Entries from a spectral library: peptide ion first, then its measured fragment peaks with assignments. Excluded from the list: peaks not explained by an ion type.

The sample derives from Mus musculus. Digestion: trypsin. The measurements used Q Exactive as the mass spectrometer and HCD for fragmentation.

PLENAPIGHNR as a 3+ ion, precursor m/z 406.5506
<peaks>
{86.097, 10000} <imm L/I>
{87.055, 641} <imm N>
{102.055, 2188} <imm E>
{110.071, 3054} <imm H>
{158.093, 942} <y(1)-17>
{175.119, 3000} <y(1)>
{183.149, 7227} <a(2)>
{211.144, 2407} <b(2)>
{213.612, 923} <y(3)(2+)>
{242.124, 1135} <y(4)(2+)>
{289.161, 1075} <y(2)>
{340.186, 1277} <b(3)>
{347.192, 2761} <y(6)(2+)>
{357.176, 692} <int. LEN>
{382.710, 928} <y(7)(2+)>
{426.222, 1036} <y(3)>
{454.230, 1037} <b(4)>
{466.215, 905} <y(4)-17>
{483.241, 7598} <y(4)>
{495.247, 658} <y(9)-18(2+)>
{508.241, 882} <b(5)-17>
{525.265, 3489} <b(5)>
{596.322, 3108} <y(5)>
{693.377, 5093} <y(6)>
</peaks>
Confidence: 0.99